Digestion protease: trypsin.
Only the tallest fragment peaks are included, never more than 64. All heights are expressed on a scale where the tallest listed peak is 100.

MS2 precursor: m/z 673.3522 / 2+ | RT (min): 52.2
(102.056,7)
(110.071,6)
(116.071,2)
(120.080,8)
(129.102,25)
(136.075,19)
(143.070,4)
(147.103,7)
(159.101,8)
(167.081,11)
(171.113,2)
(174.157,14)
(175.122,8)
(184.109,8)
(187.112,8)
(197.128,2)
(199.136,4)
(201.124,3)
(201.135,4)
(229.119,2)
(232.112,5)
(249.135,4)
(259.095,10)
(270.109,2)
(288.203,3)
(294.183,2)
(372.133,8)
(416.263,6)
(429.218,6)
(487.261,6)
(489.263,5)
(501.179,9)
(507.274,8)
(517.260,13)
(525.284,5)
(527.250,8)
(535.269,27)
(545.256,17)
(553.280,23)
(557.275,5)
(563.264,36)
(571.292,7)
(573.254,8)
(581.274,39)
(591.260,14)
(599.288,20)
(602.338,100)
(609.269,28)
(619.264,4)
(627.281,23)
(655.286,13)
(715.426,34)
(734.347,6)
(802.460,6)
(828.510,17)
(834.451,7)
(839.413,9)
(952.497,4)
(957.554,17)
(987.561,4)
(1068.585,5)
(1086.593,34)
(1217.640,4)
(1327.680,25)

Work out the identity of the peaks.
102.056 → imm. E
175.122 → y1
232.112 → a2
288.203 → y2
416.263 → y3
602.338 → y4
715.426 → y5
828.510 → y6
957.554 → y7
1068.585 → y8-H2O
1086.593 → y8
1217.640 → y9

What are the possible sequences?
QMEEIIWQLR (high, 99%)

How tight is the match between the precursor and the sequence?
The m/z calculates to 673.3503, so the error is +2.9 ppm.